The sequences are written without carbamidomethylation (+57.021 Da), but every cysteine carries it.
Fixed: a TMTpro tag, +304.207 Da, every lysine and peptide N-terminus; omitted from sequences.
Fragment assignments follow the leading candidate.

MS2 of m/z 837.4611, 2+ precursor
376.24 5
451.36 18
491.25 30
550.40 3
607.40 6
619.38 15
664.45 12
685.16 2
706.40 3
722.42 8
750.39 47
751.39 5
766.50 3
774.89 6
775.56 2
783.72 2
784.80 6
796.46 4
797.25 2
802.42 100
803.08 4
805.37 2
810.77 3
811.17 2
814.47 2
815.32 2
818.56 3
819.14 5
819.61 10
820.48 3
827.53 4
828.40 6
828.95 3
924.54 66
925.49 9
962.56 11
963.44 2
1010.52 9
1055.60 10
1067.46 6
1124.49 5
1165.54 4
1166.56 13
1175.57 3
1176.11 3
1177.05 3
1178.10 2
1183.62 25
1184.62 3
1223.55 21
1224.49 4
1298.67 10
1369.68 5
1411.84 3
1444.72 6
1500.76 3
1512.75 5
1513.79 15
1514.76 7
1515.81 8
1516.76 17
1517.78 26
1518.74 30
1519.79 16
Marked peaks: y1+ at 451.36 | y2+ at 550.40 | y3+ at 607.40 | y4+ at 664.45 | y5+ at 827.53 | y6+ at 924.54 | y7+ at 1055.60 | y8+ at 1183.62 | y9+ at 1298.67 | b1+ at 376.24 | b2+ at 491.25 | b3+ at 619.38 | b4+ at 750.39 | b6+ at 1010.52 | b7+ at 1067.46 | b8+ at 1124.49 | b9+ at 1223.55 | y8-NH3+ at 1166.56 | a4+ at 722.42 | b4+ M+1 at 751.39 | y6+ M+1 at 925.49 | y8+ M+1 at 1184.62 | b9+ M+1 at 1224.49
Top hit: ADQMPYGGVK (prob. 0.99)
PTMs: only the fixed ones
Calculated mass: 1672.9104 Da
Share of listed intensity explained: 49%
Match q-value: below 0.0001
Taxon: Streptomyces formicae

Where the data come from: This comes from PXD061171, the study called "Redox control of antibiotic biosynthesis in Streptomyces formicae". Organism(s): Streptomyces formicae. The sample: material: whole-cell biomass; medium: SFM agar; time: 5 days growth. Digestion enzyme: trypsin. MS2 spectra: CID, acquired on Orbitrap Eclipse. MS2 resolution: low (0.5 m/z tolerance).